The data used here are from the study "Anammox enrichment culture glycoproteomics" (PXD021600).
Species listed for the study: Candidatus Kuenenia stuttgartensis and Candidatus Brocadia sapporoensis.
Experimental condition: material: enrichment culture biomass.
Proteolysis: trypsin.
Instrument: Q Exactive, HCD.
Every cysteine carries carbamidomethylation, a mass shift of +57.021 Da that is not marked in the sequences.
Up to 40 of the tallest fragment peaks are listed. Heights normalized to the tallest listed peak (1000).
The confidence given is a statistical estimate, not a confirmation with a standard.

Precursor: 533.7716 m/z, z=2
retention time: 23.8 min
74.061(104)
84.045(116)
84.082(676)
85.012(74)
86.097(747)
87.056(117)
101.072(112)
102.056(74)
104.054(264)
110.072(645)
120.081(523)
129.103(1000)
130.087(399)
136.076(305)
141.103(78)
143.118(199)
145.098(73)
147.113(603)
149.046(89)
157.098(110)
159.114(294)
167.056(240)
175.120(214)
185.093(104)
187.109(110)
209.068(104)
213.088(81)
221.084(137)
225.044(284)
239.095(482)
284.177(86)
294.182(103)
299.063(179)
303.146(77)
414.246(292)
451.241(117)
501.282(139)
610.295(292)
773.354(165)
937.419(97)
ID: SPGRPDYFK
ID confidence: 99%
Also possible: n/a
Elemental formula: C49H71N13O14
Mass error: +4.0 ppm
Bonds covered: 4 of 8
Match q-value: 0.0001
Order taken from the database: S1-P2, G3-D6
Peak labels: 84.082 imm. K-NH3; 120.081 imm. F; 129.103 y(1)-H2O; 130.087 y(1)-NH3; 136.076 imm. Y; 147.113 y(1); 157.098 a(2); 185.093 b(2); 294.182 y(2); 610.295 b(6); 773.354 b(7)